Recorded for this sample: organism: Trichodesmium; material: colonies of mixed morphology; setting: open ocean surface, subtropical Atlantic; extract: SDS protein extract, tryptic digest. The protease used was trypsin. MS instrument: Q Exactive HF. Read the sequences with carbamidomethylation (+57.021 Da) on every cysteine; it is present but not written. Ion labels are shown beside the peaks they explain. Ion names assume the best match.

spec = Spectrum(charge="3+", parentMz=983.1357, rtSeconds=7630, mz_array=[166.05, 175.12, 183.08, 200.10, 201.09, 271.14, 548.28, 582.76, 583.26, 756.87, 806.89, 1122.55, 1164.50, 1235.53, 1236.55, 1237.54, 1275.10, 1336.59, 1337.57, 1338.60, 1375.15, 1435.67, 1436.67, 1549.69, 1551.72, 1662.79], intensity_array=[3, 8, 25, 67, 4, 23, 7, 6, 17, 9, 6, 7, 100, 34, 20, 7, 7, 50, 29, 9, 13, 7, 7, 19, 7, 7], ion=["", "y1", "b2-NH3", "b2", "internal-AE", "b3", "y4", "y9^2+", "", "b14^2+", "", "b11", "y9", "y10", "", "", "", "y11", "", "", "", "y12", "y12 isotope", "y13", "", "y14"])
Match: AQAETGEIKGHYLNVTAPTCEEMLER (fairly confident)
Chemical formula: C124H199N35O44S2
Monoisotopic mass: 2946.3852 Da
Matched intensity: 76%
Bonds covered: 11 of 25
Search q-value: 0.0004
Precursor neutral mass: 2946.385 Da